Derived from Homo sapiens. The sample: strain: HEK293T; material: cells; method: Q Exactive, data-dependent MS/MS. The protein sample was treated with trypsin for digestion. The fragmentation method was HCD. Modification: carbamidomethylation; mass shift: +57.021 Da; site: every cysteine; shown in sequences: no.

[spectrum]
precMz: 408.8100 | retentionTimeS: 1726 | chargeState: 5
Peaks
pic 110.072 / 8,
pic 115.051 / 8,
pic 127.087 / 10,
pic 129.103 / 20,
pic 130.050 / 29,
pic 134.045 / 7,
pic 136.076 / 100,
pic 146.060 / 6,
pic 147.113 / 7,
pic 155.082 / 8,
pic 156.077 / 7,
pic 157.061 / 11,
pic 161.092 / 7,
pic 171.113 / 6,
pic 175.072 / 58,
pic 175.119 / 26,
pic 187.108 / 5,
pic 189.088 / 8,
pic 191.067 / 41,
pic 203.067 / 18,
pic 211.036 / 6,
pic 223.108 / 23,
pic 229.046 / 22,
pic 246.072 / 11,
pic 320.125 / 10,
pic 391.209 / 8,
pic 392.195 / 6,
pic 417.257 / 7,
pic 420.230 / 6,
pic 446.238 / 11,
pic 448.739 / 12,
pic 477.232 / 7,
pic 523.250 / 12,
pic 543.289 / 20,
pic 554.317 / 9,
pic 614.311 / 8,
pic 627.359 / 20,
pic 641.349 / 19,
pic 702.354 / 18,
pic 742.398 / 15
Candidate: KRSNSEVEDVGPTSHNRK [0.99]
Molecular formula: C82H138N30O31; Matched intensity: 21%; Cleavages seen: 9 of 17; Protein's organism: Homo sapiens; Precursor neutral mass: 2039.014 Da; Order taken from the database: K1-E6, V7-D9, N16-R17
Peak annotations: 147.113 is y(1), 417.257 is y(3), 554.317 is y(4), 641.349 is y(5), 742.398 is y(6), 420.230 is y(7)^2+, 448.739 is y(8)^2+, 702.354 is b(6), 523.250 is b(9)^2+, 129.103 is y(1)-H2O, 110.072 is imm(H)